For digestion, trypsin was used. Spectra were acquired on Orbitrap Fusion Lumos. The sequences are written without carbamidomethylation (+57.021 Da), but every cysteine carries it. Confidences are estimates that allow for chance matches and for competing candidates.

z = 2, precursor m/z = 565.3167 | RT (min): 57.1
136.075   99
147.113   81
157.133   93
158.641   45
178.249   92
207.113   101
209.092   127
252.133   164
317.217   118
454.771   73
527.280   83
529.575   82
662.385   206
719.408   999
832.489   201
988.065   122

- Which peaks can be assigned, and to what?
  y1 147.11; y3 317.22; y6 662.39; y7 719.41; y8 832.49; b2-H2O 209.09

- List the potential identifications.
  EPALGPTFGIK
ID confidence: 99%

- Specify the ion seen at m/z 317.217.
  The peak at m/z 317.217 is assigned to y3, which represents the last 3 residues (GIK), charge 1+.

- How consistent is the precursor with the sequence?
  Taking 565.3162 as the calculated m/z, the error equals +0.8 ppm.

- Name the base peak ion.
  The peak at m/z 719.408 is y7: the last 7 residues (GPTFGIK), charge 1+.

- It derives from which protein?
  Formate--tetrahydrofolate ligase (fhs, Q99TD2), residues 95 to 105.